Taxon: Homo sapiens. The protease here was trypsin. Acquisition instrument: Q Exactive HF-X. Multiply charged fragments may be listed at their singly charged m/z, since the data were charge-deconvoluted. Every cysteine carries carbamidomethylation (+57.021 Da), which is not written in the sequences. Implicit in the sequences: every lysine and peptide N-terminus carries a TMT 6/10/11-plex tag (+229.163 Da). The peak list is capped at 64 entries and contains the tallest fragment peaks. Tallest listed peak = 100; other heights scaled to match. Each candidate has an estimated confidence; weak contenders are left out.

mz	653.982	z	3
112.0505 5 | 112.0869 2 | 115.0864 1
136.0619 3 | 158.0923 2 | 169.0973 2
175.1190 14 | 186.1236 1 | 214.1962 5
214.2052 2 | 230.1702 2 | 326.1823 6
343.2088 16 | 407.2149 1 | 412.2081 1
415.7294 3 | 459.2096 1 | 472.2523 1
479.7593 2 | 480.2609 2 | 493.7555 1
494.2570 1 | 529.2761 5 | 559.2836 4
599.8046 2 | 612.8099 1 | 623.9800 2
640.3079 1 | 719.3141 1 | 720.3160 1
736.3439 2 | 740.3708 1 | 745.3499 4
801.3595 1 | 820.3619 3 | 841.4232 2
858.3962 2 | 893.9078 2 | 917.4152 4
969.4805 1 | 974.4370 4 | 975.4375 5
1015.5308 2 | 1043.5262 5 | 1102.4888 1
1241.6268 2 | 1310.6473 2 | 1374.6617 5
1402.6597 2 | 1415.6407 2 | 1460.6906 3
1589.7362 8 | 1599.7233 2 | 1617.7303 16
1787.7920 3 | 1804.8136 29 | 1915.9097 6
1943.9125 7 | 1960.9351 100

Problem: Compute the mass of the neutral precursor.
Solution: 1958.924 Da, where the mass equals 3 times (m/z − 1.00728).

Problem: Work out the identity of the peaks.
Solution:
- 175.1190: y(1) +R
- 343.2088: y(3) +PA
- 472.2523: y(4) +E
- 559.2836: y(5) +S
- 719.3141: y(6) +C
- 820.3619: y(7) +T
- 917.4152: y(8) +P
- 459.2096: y(8)^2
- 974.4370: y(9) +G
- 1102.4888: y(10) +Q
- 493.7555: b(6)^2
- 1043.5262: b(7) +G
- 1241.6268: b(9) +PT
- 1617.7303: b(12) +CSE
- 158.0923: y(1)-NH3
- 326.1823: y(3)-NH3
- 529.2761: b(2)-NH3
- 740.3708: b(4)-NH3
- 841.4232: b(5)-NH3
- 969.4805: b(6)-NH3
- 1599.7233: b(12)-H2O
- 1015.5308: a(7)
- 1589.7362: a(12)
- 112.0869: imm R-NH3
- 230.1702: cleaved tag
- 494.2570: b(6)^2 M+1

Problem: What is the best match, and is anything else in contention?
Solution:
* CRPNTQGPTCSEPAR - secure

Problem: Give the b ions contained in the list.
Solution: b6, b7, b9 and b12.

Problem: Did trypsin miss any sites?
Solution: No site was missed.